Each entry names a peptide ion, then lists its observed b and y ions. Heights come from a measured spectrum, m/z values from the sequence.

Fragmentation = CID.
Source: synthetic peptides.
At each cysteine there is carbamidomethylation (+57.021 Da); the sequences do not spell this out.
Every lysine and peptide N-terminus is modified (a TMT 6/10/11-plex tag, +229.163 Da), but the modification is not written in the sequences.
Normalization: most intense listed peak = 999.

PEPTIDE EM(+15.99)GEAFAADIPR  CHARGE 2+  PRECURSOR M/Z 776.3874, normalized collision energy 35
272.172 | 83 y2
359.213 | 83 b1
385.256 | 916 y3
692.312 | 83 b4
860.462 | 166 y8
1046.526 | 83 y10
1167.519 | 999 b9
1193.562 | 166 y11
1280.603 | 166 b10

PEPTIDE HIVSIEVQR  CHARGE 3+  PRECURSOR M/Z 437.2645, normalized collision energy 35
175.119 | 80 y1
184.118 | 10 b1++
201.627 | 70 y3++
240.660 | 170 b2++
266.148 | 10 y4++
290.194 | 609 b3++
303.178 | 110 y2
322.690 | 130 y5++
333.710 | 340 b4++
366.206 | 110 y6++
367.229 | 529 b1
390.252 | 50 b5++
402.246 | 380 y3
415.740 | 180 y7++
454.774 | 400 b6++
472.282 | 20 y8++
480.313 | 799 b2
504.308 | 80 b7++
531.289 | 779 y4
568.337 | 70 b8++
579.382 | 330 b3
644.373 | 190 y5
666.414 | 160 b4
731.405 | 999 y6
779.498 | 30 b5
830.473 | 40 y7
908.540 | 10 b6

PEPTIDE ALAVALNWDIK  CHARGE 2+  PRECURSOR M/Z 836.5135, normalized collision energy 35
301.207 | 230 b1
376.276 | 310 y1
414.291 | 380 b2
485.328 | 699 b3
489.360 | 999 y2
584.397 | 609 b4
604.387 | 220 y3
655.434 | 649 b5
686.414 | 10 y10++
768.518 | 400 b6
790.466 | 270 y4
882.561 | 290 b7
904.509 | 470 y5
1017.593 | 410 y6
1068.640 | 110 b8
1088.630 | 669 y7
1183.667 | 709 b9
1187.699 | 320 y8
1258.736 | 250 y9
1296.751 | 140 b10
1371.820 | 140 y10

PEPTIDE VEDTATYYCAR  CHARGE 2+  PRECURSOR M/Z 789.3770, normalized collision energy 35
246.156 | 10 y2
329.239 | 150 b1
406.187 | 30 y3
458.281 | 190 b2
569.250 | 70 y4
573.308 | 999 b3
674.356 | 120 b4
732.313 | 110 y5
745.393 | 170 b5
833.361 | 70 y6
846.441 | 150 b6
904.398 | 120 y7
1005.446 | 999 y8
1009.504 | 160 b7
1120.473 | 240 y9
1172.567 | 140 b8
1249.515 | 300 y10
1332.598 | 60 b9
1403.635 | 130 b10

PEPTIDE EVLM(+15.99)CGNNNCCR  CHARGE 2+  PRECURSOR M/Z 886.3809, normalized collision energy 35
335.150 | 34 y2
359.213 | 772 b1
458.281 | 897 b2
495.180 | 148 y3
527.684 | 23 y8++
571.365 | 999 b3
601.202 | 34 y9++
609.223 | 261 y4
657.744 | 159 y10++
707.278 | 68 y11++
718.401 | 454 b4
723.266 | 363 y5
837.309 | 204 y6
878.431 | 545 b5
894.331 | 386 y7
935.453 | 102 b6
1049.496 | 216 b7
1054.361 | 795 y8
1163.539 | 148 b8
1201.396 | 488 y9
1277.582 | 216 b9
1314.481 | 477 y10
1413.549 | 590 y11
1437.612 | 136 b10
1597.643 | 114 b11

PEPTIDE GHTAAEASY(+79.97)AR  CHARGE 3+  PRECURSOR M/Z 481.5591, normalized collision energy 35
175.119 | 40 y1
212.629 | 90 b2++
246.156 | 60 y2
263.153 | 220 b3++
287.192 | 20 b1
288.613 | 80 y4++
298.671 | 420 b4++
324.131 | 40 y5++
334.190 | 420 b5++
388.652 | 30 y6++
398.711 | 999 b6++
424.251 | 290 b2
434.230 | 759 b7++
459.689 | 250 y8++
489.186 | 130 y3
510.213 | 100 y9++
525.298 | 50 b3
576.218 | 589 y4
596.335 | 140 b4
599.261 | 40 b9++
634.779 | 50 b10++
647.255 | 639 y5
667.372 | 80 b5
776.297 | 130 y6
796.415 | 30 b6
847.335 | 360 y7
918.372 | 20 y8

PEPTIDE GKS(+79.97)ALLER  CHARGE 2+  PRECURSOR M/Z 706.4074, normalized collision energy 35
287.192 | 40 b1
301.187 | 10 y5++
304.162 | 150 y2
417.246 | 320 y3
498.288 | 40 b5++
530.330 | 220 y4
554.830 | 20 b6++
563.315 | 40 y7++
601.367 | 999 y5
619.352 | 170 b7++
644.450 | 240 b2
768.365 | 70 y6
882.485 | 50 b4
995.569 | 330 b5
1108.653 | 200 b6
1125.623 | 20 y7
1237.696 | 330 b7

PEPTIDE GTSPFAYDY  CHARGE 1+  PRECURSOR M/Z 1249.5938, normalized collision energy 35
388.239 | 30 b2
475.271 | 130 b3
719.393 | 240 b5
775.330 | 50 y6
790.430 | 380 b6
862.362 | 10 y7
953.493 | 350 b7
1068.520 | 999 b8

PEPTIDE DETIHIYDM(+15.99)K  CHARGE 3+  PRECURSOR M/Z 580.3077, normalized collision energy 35
319.673 | 10 y3++
345.197 | 30 b1
376.276 | 80 y1
401.204 | 40 y4++
413.219 | 999 b5++
457.746 | 260 y5++
469.761 | 509 b6++
474.240 | 30 b2
523.311 | 190 y2
526.276 | 110 y6++
551.293 | 180 b7++
575.287 | 30 b3
608.806 | 260 b8++
633.342 | 20 y8++
638.338 | 210 y3
682.324 | 50 b9++
688.371 | 320 b4
697.863 | 10 y9++
801.401 | 450 y4
825.430 | 160 b5
914.485 | 130 y5
938.514 | 20 b6

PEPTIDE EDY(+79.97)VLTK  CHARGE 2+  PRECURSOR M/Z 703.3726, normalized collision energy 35
359.213 | 290 b1
376.276 | 420 y1
474.240 | 999 b2
477.323 | 410 y2
590.407 | 270 y3
689.476 | 160 y4
717.269 | 200 b3
816.338 | 250 b4
929.422 | 300 b5
932.506 | 689 y5
1030.470 | 120 b6
1047.532 | 250 y6

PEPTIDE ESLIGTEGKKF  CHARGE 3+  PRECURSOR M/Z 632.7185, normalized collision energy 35
359.213 | 211 b1
440.805 | 77 y3++
446.245 | 173 b2
469.315 | 999 y4++
523.344 | 173 y2
533.837 | 96 y5++
559.329 | 500 b3
584.361 | 884 y6++
612.871 | 615 y7++
669.413 | 346 y8++
672.413 | 250 b4
687.406 | 211 b9++
725.955 | 192 y9++
729.434 | 96 b5
769.471 | 672 y10++
830.482 | 58 b6
880.602 | 19 y3
937.624 | 96 y4
959.525 | 192 b7
1016.546 | 19 b8
1066.666 | 58 y5
1224.735 | 58 y7